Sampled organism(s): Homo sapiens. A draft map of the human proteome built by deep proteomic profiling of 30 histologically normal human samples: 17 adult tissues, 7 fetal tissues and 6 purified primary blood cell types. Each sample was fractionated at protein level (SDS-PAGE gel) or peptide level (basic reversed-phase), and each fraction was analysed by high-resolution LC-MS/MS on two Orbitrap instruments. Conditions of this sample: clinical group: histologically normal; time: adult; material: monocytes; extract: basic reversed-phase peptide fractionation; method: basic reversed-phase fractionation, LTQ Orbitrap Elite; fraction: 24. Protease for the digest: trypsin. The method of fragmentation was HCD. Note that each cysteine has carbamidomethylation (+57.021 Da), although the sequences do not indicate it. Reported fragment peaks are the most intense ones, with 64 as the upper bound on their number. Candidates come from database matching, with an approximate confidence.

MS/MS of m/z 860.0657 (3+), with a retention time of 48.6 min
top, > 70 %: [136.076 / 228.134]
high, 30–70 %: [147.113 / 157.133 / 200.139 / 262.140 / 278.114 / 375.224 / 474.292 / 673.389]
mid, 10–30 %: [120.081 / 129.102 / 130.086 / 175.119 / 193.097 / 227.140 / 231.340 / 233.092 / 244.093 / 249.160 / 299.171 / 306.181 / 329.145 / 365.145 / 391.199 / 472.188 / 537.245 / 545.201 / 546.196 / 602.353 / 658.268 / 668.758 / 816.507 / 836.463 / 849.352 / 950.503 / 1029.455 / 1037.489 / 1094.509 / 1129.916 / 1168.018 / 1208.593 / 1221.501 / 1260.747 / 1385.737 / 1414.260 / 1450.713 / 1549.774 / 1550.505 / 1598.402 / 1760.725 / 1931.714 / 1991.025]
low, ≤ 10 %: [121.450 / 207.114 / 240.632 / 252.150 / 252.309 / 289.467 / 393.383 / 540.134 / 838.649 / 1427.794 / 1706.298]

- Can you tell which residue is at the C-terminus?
  Residue: lysine (K).

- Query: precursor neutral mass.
  2577.175 Da, i.e. (m/z − 1.00728) × 3.

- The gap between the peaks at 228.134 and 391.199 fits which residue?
  The two peaks differ by 163.065; this matches tyrosine (Y), residue mass 163.063.

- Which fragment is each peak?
  y1 147.113
y2 262.140
y3 375.224
y4 474.292
y5 602.353
y6 673.389
y7 836.463
y8 950.503
y10 1208.593
y13 1549.774
y18(2+) 1037.489
y19(2+) 1094.509
b2 228.134
b3 391.199
b9 1029.455
y1-H2O 129.102
y1-NH3 130.086
a2 200.139
int(QD) 244.093
int(YN) 278.114
int(AQV) 299.171
int(YNS) 365.145
Y immonium 136.076

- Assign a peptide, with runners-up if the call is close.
    [+43.0058]-AIYNSGQDHVQNEENYAQVLDK (99%)

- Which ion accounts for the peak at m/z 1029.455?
  Ion: b9. m/z: 1029.455. Corresponds to the first 9 residues (AIYNSGQDH), charge 1+.

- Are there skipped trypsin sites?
  No site was missed.